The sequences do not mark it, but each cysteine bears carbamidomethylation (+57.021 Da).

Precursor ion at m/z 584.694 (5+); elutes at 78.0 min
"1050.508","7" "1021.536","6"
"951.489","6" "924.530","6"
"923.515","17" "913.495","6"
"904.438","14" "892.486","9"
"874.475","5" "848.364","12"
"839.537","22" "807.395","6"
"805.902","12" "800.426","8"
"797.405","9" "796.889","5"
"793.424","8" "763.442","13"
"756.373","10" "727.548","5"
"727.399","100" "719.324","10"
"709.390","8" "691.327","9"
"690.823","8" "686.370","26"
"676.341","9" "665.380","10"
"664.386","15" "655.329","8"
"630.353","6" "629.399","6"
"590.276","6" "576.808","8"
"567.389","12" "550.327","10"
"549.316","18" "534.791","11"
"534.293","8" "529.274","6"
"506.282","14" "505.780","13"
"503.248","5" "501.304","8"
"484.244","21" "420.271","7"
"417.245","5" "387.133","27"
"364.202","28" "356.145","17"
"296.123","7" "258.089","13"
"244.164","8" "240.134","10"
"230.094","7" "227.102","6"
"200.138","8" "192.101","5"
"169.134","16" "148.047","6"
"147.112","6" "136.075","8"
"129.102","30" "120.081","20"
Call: AKDTSSEEVNLSHIVPCEPVPEEKPK
Probability correct: 0.99
Alternatives: none
Calculated mass: 2918.4332 Da | Share of listed intensity explained: 49% | Bond coverage: 13 of 25 | Observed mass: 2918.434 Da | Stretches of unproven order: A1-K2, D3-S5, V9-I14, P16-E18, P19-V20, E23-K24
Assignments:
* 147.112 = y1
* 244.164 = y2
* 501.304 = y4
* 630.353 = y5
* 727.399 = y6
* 364.202 = y6++
* 923.515 = y8
* 655.329 = y11++
* 200.138 = b2
* 503.248 = b5
* 590.276 = b6
* 719.324 = b7
* 848.364 = b8
* 756.373 = b14++
* 805.902 = b15++
* 129.102 = y1-H2O
* 709.390 = y6-H2O
* 690.823 = b13-H2O++
* 691.327 = b13-NH3++
* 796.889 = b15-H2O++
* 797.405 = b15-NH3++
* 356.145 = internal-PEE
* 387.133 = internal-PCE
* 484.244 = internal-PEEK

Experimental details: Taxon: Homo sapiens. The digest was prepared with trypsin. The measurements used Orbitrap Fusion as the mass spectrometer and HCD for fragmentation.